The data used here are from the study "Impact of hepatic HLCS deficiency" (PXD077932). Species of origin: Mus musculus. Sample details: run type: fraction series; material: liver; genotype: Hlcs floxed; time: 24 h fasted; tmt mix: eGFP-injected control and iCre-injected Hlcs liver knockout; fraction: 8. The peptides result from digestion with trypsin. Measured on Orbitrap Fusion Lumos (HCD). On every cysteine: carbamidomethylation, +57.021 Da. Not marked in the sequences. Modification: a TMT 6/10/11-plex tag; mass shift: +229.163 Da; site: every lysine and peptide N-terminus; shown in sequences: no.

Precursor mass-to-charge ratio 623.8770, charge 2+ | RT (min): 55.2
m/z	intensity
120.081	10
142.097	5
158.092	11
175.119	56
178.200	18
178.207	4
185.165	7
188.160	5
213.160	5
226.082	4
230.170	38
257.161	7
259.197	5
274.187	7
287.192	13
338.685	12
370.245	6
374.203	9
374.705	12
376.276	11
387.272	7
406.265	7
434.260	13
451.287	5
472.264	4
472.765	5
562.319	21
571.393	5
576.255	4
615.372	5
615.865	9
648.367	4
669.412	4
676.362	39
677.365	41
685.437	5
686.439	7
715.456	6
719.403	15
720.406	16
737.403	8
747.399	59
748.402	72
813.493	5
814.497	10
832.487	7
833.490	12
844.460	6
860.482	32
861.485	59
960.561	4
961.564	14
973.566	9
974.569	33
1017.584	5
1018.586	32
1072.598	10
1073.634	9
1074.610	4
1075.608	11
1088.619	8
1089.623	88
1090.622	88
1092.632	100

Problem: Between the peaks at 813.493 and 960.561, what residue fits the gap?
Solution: The interval measures 147.068 and matches phenylalanine (F), residue mass 147.068.

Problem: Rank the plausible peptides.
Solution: {"GFQNAILVR": "near certain, 99%"}

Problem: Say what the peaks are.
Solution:
immonium F	120.081
y1-NH3+	158.092
y1+	175.119
whole tag	230.170
y2-NH3+	257.161
a1+	259.197
y2+	274.187
b1+	287.192
y3-NH3+	370.245
y3+	387.272
a2+	406.265
b2+	434.260
b3+	562.319
y5+	571.393
a4+	648.367
b4+	676.362
y6+	685.437
a5+	719.403
b5+	747.399
y7+	813.493
a6+	832.487
b6+	860.482
y8+	960.561
b7+	973.566

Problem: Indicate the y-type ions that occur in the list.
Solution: y1, y2, y3, y5, y6, y7 and y8.

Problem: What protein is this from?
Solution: Albumin (Alb, P07724), residues 426 to 434 (shared; other genes: 1).

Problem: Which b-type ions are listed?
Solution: b1, b2, b3, b4, b5, b6 and b7.